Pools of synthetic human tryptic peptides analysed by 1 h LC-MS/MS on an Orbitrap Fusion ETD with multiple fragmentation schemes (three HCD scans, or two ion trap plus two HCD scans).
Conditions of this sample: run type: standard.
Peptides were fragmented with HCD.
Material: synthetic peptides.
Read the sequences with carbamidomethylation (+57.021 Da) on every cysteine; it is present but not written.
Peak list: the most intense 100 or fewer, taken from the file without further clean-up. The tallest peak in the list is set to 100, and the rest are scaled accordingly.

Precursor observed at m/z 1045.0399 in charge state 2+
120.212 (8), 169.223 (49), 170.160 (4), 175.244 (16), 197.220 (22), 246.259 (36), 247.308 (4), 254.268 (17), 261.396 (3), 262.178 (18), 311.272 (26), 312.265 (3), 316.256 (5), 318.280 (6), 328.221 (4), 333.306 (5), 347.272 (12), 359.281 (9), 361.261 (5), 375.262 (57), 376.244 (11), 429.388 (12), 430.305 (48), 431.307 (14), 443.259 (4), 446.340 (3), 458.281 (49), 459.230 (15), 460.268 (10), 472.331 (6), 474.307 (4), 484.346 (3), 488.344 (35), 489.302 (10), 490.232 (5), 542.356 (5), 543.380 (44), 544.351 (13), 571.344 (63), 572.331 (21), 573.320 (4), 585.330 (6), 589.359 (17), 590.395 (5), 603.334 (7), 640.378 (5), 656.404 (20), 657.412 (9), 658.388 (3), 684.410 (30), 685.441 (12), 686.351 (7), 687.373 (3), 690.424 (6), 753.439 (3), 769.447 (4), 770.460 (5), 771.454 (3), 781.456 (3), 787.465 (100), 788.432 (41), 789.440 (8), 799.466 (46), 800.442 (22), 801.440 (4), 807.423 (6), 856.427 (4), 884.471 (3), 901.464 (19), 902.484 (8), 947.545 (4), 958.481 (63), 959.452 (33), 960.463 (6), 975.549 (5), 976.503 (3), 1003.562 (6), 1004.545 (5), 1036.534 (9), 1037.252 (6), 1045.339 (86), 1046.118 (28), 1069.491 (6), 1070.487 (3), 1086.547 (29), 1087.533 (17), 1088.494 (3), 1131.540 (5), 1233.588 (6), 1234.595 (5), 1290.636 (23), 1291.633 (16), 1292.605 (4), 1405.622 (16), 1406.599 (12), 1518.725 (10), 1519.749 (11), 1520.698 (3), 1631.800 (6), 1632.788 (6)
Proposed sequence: PVGGFLLDGFQGNPTTLEAR, probability 0.90
Chemical formula: C94H145N25O29
Share of listed intensity explained: 16%
Residues the ladder does not order: P1-F5, N13-R20
Marked peaks:
901.464  y8
958.481  y9
1086.547  y10
1233.588  y11
1290.636  y12
1518.725  y14
1631.800  y15
684.410  b7
807.423  y15-H2O++
656.404  a7
1036.534  parent-NH3++
657.412  a7 13C
1234.595  y11 13C
1291.633  y12 13C